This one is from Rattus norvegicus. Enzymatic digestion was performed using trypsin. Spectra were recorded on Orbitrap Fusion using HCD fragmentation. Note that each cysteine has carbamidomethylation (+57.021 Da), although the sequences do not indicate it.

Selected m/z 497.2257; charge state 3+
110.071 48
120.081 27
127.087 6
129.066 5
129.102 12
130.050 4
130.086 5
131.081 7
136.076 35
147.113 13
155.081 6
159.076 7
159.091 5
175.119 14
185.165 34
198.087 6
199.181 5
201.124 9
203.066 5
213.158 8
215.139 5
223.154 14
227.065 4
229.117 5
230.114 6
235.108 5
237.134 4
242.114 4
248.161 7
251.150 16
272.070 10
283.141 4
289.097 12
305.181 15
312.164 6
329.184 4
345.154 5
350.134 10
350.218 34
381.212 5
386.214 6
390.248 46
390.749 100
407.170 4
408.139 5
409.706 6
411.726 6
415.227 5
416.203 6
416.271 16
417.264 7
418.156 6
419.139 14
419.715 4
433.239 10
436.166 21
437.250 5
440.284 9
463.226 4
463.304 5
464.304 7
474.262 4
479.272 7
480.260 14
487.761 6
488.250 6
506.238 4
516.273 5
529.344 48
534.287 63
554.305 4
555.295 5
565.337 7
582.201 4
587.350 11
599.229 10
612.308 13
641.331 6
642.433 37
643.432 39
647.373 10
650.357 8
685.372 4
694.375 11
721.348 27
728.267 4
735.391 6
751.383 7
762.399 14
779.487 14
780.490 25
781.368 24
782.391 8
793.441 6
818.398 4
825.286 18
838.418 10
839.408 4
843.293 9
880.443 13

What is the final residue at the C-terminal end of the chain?
Lysine [K].

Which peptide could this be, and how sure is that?
QCFYEDITQGTK
Confidence in the match: very strong

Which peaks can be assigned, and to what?
y5 (534.287) | imm. Y (136.076) | imm. F (120.081) | b3 (436.166) | b6-H2O (825.286) | y3 (305.181) | y7 (762.399) | b3-NH3 (419.139) | y1 (147.113) | y1-H2O (129.102) | b2 (289.097) | b2-NH3 (272.070) | y6 (647.373) | y4 (433.239) | b4 (599.229) | b6 (843.293) | y2 (248.161) | b3-H2O (418.156) | y5-H2O (516.273) | y4-H2O (415.227) | internal-YED (408.139) | y1-NH3 (130.086) | b4-NH3 (582.201) | b5 (728.267)
Further peaks fit a co-eluting peptide: LVHIIGALR [z=2] - y1 (175.119) | b2 (213.158) | b3 (350.218) | b4 (463.304) | y5 (529.344) | y6 (642.433) | y7 (779.487)